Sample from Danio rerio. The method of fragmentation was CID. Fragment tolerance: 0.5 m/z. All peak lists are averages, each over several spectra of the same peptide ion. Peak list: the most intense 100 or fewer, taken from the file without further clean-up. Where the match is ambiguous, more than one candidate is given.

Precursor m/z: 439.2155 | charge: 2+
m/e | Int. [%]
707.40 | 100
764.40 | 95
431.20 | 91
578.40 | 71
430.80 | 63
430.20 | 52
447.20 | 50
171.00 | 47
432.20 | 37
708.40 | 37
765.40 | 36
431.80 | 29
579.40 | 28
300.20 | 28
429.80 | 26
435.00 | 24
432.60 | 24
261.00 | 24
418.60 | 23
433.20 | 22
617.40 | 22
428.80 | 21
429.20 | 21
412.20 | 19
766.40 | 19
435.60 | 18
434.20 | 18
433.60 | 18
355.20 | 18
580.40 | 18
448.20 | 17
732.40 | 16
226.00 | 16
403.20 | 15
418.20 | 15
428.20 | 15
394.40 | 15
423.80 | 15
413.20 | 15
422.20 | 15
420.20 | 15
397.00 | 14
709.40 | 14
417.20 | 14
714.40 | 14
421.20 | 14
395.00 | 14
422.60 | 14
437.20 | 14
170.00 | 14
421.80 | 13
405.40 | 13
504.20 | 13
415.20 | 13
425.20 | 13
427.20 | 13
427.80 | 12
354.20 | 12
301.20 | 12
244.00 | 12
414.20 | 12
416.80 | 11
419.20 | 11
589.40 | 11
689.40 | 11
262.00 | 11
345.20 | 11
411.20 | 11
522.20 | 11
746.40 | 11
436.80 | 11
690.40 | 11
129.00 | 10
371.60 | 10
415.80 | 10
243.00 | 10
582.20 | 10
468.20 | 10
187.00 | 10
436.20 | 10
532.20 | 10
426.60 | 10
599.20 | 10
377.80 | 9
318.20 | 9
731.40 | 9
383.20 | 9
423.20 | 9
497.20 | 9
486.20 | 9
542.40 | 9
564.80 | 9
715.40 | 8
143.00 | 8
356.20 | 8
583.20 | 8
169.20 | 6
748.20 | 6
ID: LGEMWNK - 99%
Modifications: none; Theoretical neutral mass: 876.4164 Da; Share of listed intensity explained: 37%; Cleavages seen: 6 of 6
Fragment assignments: a2 143.00, b2 171.00, b3 300.20, parent-18^2 430.20, b4 431.20, y3 447.20, y3 isotope 448.20, y4 578.40, y4 isotope 579.40, b5 617.40, y5 707.40, y5 isotope 708.40, b6 731.40, y6 764.40, y6 isotope 765.40